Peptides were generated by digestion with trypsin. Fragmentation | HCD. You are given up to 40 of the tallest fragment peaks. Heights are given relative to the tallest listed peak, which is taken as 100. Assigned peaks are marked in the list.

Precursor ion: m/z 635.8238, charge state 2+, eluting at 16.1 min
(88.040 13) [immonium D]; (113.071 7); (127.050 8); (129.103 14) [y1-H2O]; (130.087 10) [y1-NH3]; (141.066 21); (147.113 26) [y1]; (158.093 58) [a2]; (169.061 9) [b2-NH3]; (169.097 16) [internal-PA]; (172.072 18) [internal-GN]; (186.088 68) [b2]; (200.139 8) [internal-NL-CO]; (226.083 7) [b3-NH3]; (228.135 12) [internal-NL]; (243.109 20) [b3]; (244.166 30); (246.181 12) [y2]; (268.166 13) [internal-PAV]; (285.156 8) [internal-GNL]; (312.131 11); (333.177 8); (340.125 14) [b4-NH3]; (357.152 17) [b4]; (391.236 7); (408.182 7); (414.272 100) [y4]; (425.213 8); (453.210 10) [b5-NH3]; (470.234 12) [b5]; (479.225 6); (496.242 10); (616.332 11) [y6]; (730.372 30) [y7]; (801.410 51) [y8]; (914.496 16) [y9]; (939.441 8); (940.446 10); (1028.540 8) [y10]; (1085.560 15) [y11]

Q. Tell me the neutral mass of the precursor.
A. 1269.633 Da, calculated as (m/z − 1.00728) × 2.

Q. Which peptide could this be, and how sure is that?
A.
1. NAGNLANSDPAVK (prob. 99%)

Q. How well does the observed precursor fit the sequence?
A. The error is +1.4 ppm relative to the theoretical m/z of 635.8229.

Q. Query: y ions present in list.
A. y1, y2, y4, y6, y7, y8, y9, y10 and y11.